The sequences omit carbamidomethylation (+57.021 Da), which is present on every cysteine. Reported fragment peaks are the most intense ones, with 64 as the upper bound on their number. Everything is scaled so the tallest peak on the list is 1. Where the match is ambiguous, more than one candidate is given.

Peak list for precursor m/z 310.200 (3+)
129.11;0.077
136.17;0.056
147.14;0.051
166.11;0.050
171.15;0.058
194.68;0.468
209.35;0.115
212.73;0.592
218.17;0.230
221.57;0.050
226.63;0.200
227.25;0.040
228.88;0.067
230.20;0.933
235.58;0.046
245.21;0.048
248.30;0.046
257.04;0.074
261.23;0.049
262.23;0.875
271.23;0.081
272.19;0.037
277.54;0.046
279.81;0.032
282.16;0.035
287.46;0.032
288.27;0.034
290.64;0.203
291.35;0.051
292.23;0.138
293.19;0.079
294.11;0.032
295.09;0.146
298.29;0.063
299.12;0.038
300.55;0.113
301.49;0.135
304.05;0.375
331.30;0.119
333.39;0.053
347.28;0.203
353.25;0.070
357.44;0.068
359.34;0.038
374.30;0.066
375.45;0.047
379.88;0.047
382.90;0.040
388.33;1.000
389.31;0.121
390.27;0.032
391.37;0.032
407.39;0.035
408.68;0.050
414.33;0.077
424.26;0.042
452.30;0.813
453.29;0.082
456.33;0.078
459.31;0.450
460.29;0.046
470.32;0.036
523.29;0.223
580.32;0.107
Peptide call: EKLVAGLAK (high)
Molecular formula: C42H77N11O12 | Monoisotopic mass: 927.5753 Da | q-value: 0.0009 | Measured neutral mass: 927.578 Da | Residues the ladder does not order: E1-V4
Interpreted peaks:
147.14: y1
194.68: y4^2
218.17: y2
230.20: a2 or y5^2
262.23: b5-H2O^2
271.23: b5^2
331.30: y3
347.28: b7-H2O^2
388.33: y4
389.31: y4 iso1
459.31: y5
460.29: y5 iso1
470.32: b4
523.29: b5-H2O
580.32: b6-H2O

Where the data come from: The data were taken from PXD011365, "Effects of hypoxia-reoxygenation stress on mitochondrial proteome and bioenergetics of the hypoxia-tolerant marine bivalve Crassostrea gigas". The sample is from Magallana gigas. Conditions of this sample: material: gill mitochondria; extract: phosphoprotein-enriched mitochondrial proteins. Digestion protease: trypsin. Fragment masses are of low resolution, good to about 0.5 m/z.